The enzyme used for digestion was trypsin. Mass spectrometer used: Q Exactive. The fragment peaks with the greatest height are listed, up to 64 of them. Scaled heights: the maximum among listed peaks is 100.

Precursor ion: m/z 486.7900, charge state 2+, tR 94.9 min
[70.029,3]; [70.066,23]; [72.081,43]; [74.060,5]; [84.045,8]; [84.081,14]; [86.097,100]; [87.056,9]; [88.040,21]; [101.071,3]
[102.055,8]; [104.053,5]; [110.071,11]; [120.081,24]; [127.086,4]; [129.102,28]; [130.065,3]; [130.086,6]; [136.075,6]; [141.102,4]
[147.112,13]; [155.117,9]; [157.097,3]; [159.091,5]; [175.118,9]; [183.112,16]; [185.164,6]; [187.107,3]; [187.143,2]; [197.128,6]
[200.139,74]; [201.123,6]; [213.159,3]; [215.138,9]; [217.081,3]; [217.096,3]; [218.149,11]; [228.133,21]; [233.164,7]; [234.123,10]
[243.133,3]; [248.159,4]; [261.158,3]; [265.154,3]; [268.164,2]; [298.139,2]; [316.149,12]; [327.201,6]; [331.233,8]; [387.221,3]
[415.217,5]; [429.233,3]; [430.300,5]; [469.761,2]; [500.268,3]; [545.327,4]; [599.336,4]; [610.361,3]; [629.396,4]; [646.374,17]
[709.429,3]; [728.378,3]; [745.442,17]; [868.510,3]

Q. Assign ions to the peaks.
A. 86.10: L/I immonium, 200.14: a2, 72.08: V immonium, 129.10: y1-18, 88.04: D immonium, 228.13: b2, 745.44: y7, 646.37: y6, 84.08: K-17 immonium, 147.11: y1, 316.15: internal-VTD, 218.15: y2, 87.06: a1, 331.23: y3, 327.20: b3, 185.16: internal-LV-28, 130.09: y1-17, 201.12: y2-17, 430.30: y4, 415.22: internal-VTDV, 74.06: T immonium, 545.33: y5, 429.23: internal-LVTD, 213.16: internal-LV, 217.08: internal-TD, 298.14: internal-VTD-18

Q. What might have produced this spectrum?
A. NLVTDVLAK
Match confidence: high, 99%

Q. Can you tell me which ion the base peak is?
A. The annotation at m/z 86.097 is L/I immonium, which stands for the immonium ion of leucine or isoleucine.

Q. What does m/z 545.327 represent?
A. The peak at m/z 545.327 is the ion y5, which here means the last 5 residues (DVLAK), charge 1+.

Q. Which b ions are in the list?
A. b2 and b3.

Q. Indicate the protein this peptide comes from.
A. Receptor expression-enhancing protein (REEP5, A0A671Y8D2), residues 17 to 25.